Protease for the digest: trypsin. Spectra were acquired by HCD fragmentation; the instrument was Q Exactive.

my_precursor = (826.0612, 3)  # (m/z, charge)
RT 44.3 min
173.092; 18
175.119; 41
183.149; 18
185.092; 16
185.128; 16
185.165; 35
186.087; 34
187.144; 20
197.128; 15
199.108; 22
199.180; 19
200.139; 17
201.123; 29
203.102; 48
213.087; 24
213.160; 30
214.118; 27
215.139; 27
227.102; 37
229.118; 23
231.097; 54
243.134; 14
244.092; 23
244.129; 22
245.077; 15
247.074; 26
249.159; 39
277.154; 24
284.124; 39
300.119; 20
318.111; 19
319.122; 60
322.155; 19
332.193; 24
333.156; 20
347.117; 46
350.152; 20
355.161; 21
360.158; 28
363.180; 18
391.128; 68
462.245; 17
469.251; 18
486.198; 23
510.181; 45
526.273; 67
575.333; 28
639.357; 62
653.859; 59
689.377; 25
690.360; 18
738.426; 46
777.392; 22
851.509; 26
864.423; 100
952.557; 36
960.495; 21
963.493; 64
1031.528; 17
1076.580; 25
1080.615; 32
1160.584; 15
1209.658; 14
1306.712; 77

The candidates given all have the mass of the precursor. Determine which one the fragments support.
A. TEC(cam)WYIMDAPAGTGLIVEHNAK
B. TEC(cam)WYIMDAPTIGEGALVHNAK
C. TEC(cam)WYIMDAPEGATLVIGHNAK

Best fit: C
Matched b and y ions by option: 8 for A, 8 for B and 14 for C.

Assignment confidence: high
Fragment annotation:
* 332.19 = y3
* 469.25 = y4
* 526.27 = y5
* 639.36 = y6
* 738.43 = y7
* 851.51 = y8
* 952.56 = y9
* 1080.62 = y11
* 1209.66 = y12
* 1306.71 = y13
* 653.86 = y13++
* 689.38 = y14++
* 231.10 = b2
* 391.13 = b3
* 200.14 = y2-H2O
* 201.12 = y2-NH3
* 213.09 = b2-H2O
* 203.10 = a2
* 284.12 = int. DAP
* 318.11 = int. MDA
* 355.16 = int. APEG
* 360.16 = int. IMD
* 510.18 = int. C(cam)WY